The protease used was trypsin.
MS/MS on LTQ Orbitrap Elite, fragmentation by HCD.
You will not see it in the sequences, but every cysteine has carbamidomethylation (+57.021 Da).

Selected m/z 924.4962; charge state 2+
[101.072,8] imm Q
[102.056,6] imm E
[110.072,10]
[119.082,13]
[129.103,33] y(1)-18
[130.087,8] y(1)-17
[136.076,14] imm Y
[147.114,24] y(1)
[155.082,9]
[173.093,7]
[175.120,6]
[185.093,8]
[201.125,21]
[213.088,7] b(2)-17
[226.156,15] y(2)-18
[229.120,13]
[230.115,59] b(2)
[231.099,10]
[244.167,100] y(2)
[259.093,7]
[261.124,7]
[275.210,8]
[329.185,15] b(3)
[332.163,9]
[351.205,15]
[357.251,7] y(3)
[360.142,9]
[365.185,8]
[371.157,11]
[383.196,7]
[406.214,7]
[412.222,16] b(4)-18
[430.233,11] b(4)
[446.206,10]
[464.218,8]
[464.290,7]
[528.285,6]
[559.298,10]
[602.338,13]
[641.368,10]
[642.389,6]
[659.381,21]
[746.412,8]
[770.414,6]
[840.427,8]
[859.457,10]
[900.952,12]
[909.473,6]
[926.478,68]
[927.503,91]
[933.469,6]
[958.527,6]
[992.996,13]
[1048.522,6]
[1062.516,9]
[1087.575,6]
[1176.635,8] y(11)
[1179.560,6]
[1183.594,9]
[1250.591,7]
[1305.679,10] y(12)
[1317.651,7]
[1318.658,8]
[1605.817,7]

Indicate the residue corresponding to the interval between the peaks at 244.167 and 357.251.
The two peaks differ by 113.084; this matches leucine or isoleucine (L/I), residue mass 113.084.

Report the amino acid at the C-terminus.
K = lysine.

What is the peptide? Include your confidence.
{"TQVTIEYEKDGGAVIPK": "99%"}
Likely co-fragmented peptide: EVATEEQPSPSADITEEVAEPTADKK/3 at m/z 924.45, with b(2) at 229.120, y(2) at 275.210, y(6) at 659.381, y(8) at 859.457, y(9) at 958.527, y(10) at 1087.575